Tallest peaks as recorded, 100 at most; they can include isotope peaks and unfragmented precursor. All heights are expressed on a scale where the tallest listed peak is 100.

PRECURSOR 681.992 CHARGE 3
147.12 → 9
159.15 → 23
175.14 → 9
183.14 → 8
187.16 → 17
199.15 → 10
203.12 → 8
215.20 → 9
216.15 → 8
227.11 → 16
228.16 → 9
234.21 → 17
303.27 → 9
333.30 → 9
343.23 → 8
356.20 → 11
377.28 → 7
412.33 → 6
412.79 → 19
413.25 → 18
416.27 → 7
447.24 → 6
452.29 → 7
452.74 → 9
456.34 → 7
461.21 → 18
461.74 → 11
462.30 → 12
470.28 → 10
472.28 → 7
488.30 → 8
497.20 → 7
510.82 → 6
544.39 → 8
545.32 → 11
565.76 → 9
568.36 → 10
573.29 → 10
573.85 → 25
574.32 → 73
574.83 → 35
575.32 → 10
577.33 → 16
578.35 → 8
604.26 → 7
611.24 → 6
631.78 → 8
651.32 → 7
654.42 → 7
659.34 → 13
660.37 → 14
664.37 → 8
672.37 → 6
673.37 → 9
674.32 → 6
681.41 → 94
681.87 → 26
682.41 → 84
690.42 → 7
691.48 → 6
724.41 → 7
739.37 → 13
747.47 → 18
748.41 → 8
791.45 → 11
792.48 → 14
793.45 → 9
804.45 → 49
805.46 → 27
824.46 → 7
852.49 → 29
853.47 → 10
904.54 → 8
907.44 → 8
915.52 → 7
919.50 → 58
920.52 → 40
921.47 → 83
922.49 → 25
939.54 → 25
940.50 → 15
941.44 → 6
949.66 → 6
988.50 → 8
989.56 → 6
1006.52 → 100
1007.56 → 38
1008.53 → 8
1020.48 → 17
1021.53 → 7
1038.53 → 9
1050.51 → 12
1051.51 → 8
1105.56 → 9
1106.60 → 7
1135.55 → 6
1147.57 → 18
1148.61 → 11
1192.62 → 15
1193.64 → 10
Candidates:
#1 AGSGSAHNGISVSDGGLDEVSK: confident
Mods: none; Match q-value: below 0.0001; Organism: Nitrosopumilus maritimus
Fragment matches:
* 147.12 = y1
* 234.21 = y2
* 333.30 = y3
* 413.25 = b6-H2O
* 462.30 = y4
* 470.28 = b11 2+
* 510.82 = b12-H2O 2+
* 568.36 = b7
* 577.33 = y5
* 578.35 = y5 iso1
* 664.37 = b8-H2O
* 672.37 = y6-H2O
* 690.42 = y6
* 739.37 = b9
* 747.47 = y7
* 748.41 = y7 iso1
* 804.45 = y8
* 805.46 = y8 iso1
* 824.46 = a10
* 852.49 = b10
* 853.47 = b10 iso1
* 919.50 = y9
* 920.52 = y9 iso1
* 921.47 = b11-H2O
* 922.49 = b11-H2O iso1
* 939.54 = b11
* 940.50 = b11 iso1
* 988.50 = y10-H2O
* 1006.52 = y10
* 1007.56 = y10 iso1
* 1038.53 = b12
* 1105.56 = y11
* 1106.60 = y11 iso1
* 1192.62 = y12
* 1193.64 = y12 iso1

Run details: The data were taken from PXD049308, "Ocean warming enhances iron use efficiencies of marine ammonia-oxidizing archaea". The origin of the sample is Nitrosopumilus maritimus SCM1. enzyme=trypsin. Source instrument: Orbitrap Fusion. Fragment tolerance: 0.5 m/z.